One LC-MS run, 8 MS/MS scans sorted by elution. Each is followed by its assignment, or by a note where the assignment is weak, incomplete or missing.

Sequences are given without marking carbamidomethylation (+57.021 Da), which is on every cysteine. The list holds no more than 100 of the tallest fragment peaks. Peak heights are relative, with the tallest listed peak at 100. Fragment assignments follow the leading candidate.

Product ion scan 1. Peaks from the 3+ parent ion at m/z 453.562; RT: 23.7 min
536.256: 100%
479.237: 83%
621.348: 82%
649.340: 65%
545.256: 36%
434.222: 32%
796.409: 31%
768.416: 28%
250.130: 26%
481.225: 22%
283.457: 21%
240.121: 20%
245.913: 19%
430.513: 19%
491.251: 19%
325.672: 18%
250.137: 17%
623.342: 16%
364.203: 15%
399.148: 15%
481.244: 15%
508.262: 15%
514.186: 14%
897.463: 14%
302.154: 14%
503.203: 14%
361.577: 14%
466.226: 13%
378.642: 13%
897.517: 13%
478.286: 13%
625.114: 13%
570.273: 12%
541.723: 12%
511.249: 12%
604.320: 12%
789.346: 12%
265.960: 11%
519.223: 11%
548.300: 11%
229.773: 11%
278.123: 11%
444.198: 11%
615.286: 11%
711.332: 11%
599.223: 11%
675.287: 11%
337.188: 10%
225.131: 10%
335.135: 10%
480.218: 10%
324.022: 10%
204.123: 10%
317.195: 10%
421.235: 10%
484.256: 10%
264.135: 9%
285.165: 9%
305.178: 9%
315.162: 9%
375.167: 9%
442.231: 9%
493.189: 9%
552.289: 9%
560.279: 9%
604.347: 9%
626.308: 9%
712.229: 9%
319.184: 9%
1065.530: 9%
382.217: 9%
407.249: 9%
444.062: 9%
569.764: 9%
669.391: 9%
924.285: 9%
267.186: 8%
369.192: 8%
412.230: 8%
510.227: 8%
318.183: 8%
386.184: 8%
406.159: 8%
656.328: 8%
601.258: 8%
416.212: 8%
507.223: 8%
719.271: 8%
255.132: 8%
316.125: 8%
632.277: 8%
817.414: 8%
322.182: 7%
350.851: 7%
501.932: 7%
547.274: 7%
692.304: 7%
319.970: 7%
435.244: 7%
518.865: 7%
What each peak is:
ion	m/z
y3 +TGK	305.178
y4 +E	434.222
b4	479.237
b4(2+)	240.121
b5 +G	536.256
b6 +I	649.340
b7 +F	796.409
y4-18	416.212
y5-18	545.256
b2-18	250.130
b5-17	519.223
b10-17(2+)	569.764
a5	508.262
a6	621.348
a7	768.416
int. FEE	406.159
Top hit: [-17.0265]-QRPNGIFEETGK
Certainty: firm
Backbone bonds with an ion: 6 of 11
Neutral mass: 1357.664 Da

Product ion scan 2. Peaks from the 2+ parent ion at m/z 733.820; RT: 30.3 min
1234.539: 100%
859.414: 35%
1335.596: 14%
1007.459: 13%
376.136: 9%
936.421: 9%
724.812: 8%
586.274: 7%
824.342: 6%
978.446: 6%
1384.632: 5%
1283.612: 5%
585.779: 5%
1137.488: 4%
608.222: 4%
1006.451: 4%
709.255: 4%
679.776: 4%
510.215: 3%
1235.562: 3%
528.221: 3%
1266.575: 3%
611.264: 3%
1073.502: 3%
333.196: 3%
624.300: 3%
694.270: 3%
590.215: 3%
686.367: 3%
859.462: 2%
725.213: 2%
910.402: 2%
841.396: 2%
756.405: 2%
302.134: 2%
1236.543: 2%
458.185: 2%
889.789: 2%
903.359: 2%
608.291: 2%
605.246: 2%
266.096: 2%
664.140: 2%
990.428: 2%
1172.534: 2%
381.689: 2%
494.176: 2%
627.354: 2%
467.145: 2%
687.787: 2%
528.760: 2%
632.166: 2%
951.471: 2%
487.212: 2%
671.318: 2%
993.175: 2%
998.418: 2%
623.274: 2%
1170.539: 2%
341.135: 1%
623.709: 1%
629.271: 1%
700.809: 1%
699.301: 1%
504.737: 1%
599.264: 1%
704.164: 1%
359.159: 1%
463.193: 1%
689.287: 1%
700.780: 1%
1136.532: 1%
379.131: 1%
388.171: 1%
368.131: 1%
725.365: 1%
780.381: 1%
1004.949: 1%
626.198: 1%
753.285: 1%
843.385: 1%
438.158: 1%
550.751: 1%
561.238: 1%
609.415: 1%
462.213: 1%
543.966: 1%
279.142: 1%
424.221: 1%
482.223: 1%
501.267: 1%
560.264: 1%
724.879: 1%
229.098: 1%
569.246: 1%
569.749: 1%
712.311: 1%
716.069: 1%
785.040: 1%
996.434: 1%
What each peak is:
ion	m/z
y7(2+)	381.689
y8 +P	859.414
y9 +M[+15.9949]	1006.451
y10 +M	1137.488
y10(2+)	569.246
y11 +P	1234.539
y12 +T	1335.596
b5	608.222
y8-18	841.396
y11-64	1170.539
b5-18	590.215
p-18(2+)	724.812
int. PM	229.098
int. DSV	302.134
int. PMM[+15.9949]	376.136
int. PDSVEA	599.264
y10(2+) 13C	569.749
Top hit: MTPMM[+15.9949]PDSVEANK
Certainty: firm
Backbone bonds with an ion: 6 of 12
Neutral mass: 1465.625 Da

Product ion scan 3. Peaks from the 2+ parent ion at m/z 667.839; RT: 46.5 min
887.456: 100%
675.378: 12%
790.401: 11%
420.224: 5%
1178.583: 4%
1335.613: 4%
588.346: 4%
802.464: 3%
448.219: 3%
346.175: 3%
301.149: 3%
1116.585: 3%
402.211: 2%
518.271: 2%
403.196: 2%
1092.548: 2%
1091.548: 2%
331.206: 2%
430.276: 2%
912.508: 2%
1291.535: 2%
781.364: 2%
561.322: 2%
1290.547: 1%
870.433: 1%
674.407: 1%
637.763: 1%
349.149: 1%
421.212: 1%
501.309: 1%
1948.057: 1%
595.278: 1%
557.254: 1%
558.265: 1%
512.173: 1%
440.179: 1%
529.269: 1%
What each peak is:
ion	m/z
y3 +VGR	331.206
y4 +V	430.276
y5 +A	501.309
y6 +S	588.346
y7 +S	675.378
y8 +D	790.401
y9 +P	887.456
y11 +GF	1091.548
y12 +S	1178.583
b4	301.149
b5 +F	448.219
y9-17	870.433
a5	420.224
int. PDSSAV	557.254
y11 13C	1092.548
Top hit: GVSGFPDSSAVVGR
Certainty: firm
Backbone bonds with an ion: 10 of 13
Neutral mass: 1333.663 Da
Likely co-fragmented peptide: FAGEQQIVSEVK, charge 2, m/z 667.85; its peaks: y5 561.322, y6 674.407, y7 802.464, y10 1116.585

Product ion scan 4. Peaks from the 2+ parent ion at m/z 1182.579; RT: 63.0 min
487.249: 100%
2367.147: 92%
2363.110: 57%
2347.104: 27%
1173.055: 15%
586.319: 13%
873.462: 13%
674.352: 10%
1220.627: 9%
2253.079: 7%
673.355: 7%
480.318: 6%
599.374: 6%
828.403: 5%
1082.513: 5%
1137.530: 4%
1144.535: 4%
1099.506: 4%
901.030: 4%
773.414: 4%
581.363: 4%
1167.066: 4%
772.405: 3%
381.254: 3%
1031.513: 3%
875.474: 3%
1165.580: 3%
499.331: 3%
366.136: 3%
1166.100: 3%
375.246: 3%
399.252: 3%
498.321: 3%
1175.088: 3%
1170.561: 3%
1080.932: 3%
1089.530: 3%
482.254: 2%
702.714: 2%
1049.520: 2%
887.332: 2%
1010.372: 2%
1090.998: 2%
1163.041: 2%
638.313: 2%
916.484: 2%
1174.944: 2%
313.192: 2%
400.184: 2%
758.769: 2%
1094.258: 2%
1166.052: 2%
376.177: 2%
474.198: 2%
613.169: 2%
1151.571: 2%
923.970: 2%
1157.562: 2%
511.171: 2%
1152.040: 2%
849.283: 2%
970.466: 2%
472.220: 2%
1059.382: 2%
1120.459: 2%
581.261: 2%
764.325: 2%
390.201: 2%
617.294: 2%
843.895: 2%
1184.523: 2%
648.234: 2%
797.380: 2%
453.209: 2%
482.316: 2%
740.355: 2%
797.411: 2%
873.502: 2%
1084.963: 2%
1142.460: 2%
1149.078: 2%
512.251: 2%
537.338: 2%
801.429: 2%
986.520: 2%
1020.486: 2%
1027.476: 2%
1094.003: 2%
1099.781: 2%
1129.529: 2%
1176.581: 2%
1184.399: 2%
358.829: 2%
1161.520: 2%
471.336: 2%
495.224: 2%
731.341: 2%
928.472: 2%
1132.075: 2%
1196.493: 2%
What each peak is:
ion	m/z
y3 +ENK	390.201
y4 +P	487.249
y5 +V	586.319
y6 +S	673.355
y7 +V	772.405
y8 +T	873.462
y11 +PSY	1220.627
b4	399.252
b5 +V	498.321
b6 +T	599.374
b8 +DS	801.429
b11 +NDN	1144.535
b4-18	381.254
b5-18	480.318
b6-18	581.363
Top hit: AIITVTDSNDNPSYTVSVPENK
Certainty: firm
Backbone bonds with an ion: 11 of 21
Neutral mass: 2363.143 Da

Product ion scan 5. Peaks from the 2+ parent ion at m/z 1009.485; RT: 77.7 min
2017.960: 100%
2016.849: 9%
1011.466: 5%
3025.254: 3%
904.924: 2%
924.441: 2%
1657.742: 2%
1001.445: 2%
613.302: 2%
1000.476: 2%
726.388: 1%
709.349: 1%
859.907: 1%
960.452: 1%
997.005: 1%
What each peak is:
ion	m/z
y5	613.302
y6 +I	726.388
y12(2+)	709.349
y14(2+) +WD	859.907
y15(2+) +E	924.441
p-18(2+)	1000.476
p	2017.960
Top hit: VAEWDKDYGLDIYGAFR
Certainty: good
Backbone bonds with an ion: 5 of 16
Neutral mass: 2016.955 Da

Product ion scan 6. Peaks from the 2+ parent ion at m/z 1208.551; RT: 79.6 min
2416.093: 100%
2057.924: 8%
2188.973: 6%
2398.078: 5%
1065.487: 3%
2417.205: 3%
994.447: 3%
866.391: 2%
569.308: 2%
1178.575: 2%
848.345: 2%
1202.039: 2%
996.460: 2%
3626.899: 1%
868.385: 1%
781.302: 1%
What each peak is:
ion	m/z
y7	866.391
y8 +Q	994.447
y9 +A	1065.487
y10 +L	1178.575
p	2416.093
Top hit: NEM[+15.9949]PLSCYQVLAQDCTTELK
Certainty: tentative
Neutral mass: 2415.087 Da

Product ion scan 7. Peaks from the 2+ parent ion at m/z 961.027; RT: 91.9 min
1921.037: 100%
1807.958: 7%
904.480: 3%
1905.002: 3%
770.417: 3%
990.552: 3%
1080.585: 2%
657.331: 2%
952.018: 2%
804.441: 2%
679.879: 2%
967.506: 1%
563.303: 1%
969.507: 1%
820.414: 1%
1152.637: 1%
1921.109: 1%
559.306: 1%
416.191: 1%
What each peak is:
ion	m/z
y5	563.303
y7 +QI	804.441
y8 +Y	967.506
y9 +L	1080.585
y16	1807.958
y16(2+)	904.480
b6	657.331
b7 +L	770.417
p-18(2+)	952.018
p	1921.037
Top hit: LPFGNQLALYQILESSK
Certainty: good
Backbone bonds with an ion: 7 of 16
Neutral mass: 1920.039 Da

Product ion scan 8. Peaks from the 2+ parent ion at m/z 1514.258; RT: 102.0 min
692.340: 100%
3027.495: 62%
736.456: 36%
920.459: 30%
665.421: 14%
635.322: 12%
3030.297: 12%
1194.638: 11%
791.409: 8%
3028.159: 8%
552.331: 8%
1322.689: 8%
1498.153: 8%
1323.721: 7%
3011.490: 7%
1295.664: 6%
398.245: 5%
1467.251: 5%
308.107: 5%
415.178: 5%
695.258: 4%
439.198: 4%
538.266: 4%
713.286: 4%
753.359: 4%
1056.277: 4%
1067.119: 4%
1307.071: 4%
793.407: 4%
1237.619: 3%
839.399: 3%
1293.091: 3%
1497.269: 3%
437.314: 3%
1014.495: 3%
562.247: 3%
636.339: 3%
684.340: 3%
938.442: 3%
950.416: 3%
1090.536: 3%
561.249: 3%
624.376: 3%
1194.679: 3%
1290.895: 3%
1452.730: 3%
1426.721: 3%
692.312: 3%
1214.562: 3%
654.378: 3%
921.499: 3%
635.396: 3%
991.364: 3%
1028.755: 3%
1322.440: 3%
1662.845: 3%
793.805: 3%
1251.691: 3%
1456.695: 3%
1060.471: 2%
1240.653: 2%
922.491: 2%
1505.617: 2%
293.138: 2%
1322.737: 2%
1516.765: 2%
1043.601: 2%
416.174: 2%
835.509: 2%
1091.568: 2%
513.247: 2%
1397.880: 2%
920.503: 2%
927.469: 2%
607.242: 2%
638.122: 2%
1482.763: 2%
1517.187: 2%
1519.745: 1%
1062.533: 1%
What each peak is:
ion	m/z
y3 +CFL	439.198
y4 +V	538.266
y5 +P	635.322
y6 +G	692.340
y7 +V	791.409
y8 +E	920.459
y10 +GI	1090.536
y11 +F	1237.619
b4	437.314
b5 +D	552.331
b6 +I	665.421
b7 +A	736.456
b11	1194.638
b13 +GA	1322.689
b15-17	1516.765
p	3027.495
int. CF	308.107
Top hit: LPIIDIAPM[+15.9949]DVGAPNQEFGIEVGPVCFL
Certainty: good
Backbone bonds with an ion: 14 of 27
Neutral mass: 3026.501 Da

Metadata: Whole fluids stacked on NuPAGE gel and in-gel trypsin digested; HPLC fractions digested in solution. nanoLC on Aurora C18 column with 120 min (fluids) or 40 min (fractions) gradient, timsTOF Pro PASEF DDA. Enzyme: trypsin. These spectra were measured on timsTOF Pro.